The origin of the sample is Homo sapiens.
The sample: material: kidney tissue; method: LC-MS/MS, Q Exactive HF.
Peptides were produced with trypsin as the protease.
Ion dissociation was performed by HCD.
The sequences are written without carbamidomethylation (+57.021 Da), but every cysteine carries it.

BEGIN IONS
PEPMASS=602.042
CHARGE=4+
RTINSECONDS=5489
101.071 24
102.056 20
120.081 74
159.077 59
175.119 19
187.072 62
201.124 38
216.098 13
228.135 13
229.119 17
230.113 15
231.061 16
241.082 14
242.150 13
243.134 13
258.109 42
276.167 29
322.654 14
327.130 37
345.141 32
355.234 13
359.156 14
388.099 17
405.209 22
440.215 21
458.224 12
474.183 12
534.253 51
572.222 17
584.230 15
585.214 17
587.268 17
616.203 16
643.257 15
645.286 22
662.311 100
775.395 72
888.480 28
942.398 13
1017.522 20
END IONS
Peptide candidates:
#1 DAASLESQLQDTQELLQEETR isolated at M+1 [90%]
Theoretical neutral mass: 2403.1401 Da
Matched intensity: 77%
Protein: Myosin-10 (MYH10, P35580)
Residues: 1309-1329
Precursor neutral mass: 2404.139 Da (M+1 peak)
Assignments:
101.071	imm Q
102.056	imm E
159.077	a2
175.119	y1
187.072	b2
201.124	SL internal
216.098	SQ internal
230.113	a3
242.150	QL internal
243.134	LE internal
258.109	b3
276.167	y2
322.654	y5-18^2
327.130	b4-18
345.141	b4
355.234	LLQ internal
359.156	TQE internal
405.209	y3
440.215	b5-18
458.224	b5
474.183	DTQE internal
534.253	y4
587.268	b6
645.286	y5-17
662.311	y5
775.395	y6
888.480	y7
1017.522	y8